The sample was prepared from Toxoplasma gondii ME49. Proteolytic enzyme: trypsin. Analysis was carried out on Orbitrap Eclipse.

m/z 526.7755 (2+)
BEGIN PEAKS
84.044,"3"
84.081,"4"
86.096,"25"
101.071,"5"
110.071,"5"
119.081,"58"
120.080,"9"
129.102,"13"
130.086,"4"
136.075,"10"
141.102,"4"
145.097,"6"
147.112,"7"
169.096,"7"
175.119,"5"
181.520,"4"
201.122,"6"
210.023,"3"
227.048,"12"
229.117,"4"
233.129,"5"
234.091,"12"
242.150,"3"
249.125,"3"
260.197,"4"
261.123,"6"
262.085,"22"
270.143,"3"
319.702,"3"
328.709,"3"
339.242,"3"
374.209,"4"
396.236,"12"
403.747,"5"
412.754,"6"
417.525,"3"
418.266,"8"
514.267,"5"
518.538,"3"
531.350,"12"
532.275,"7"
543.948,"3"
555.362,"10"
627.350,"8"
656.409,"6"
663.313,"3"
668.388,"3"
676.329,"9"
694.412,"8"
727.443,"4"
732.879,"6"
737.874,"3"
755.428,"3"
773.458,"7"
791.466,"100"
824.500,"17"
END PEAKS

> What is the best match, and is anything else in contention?
TC(cam)PYLGTIK
Assignment confidence: confident, 99%
Not ruled out: -

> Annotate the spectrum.
- 791.466: y7+
- 86.096: immonium L/I
- 262.085: b2+
- 129.102: y1-H2O+
- 531.350: y5+
- 234.091: a2+
- 396.236: y7++
- 136.075: immonium Y
- 694.412: y6+
- 418.266: y4+
- 773.458: y7-H2O+
- 532.275: PYLGT internal
- 147.112: y1+
- 261.123: PY internal
- 201.122: y4-NH3++
- 233.129: PY-CO internal
- 84.081: immonium K-NH3
- 260.197: y2+
- 374.209: PYL internal
- 130.086: y1-NH3+

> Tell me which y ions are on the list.
y1, y2, y4, y5, y6 and y7.

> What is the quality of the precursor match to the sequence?
The calculated m/z is 526.7759, so the error is -0.7 ppm.

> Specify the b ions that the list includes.
b2.